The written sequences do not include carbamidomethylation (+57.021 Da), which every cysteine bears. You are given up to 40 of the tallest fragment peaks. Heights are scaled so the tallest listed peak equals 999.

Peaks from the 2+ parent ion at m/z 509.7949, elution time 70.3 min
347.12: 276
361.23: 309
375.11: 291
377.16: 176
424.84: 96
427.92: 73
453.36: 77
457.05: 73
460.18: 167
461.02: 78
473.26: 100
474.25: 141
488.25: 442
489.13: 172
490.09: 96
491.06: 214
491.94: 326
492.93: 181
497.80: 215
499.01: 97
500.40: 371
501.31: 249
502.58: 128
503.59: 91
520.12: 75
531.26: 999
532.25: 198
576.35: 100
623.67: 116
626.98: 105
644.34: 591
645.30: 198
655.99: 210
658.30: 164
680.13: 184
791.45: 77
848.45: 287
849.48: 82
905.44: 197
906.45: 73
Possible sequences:
1. LGGFLGIWR - secure, 99%
PTMs: none
Theoretical neutral mass: 1017.5760 Da
Mass error: -0.7 ppm
Intensity explained: 62%
Observed mass: 1017.575 Da
Fragment annotation: [(347.12, "a4"), (361.23, "y2"), (375.11, "b4"), (424.84, "y7^2+"), (453.36, "y8^2+"), (474.25, "y3"), (488.25, "b5"), (489.13, "b5 13C"), (500.40, "precursor-18^2+"), (531.26, "y4"), (532.25, "y4 13C"), (644.34, "y5"), (645.30, "y5 13C"), (658.30, "b7"), (791.45, "y6"), (848.45, "y7"), (849.48, "y7 13C"), (905.44, "y8"), (906.45, "y8 13C")]

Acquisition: The protease used was trypsin. The experiment used CID for fragmentation. MS2 resolution: low (0.5 m/z tolerance).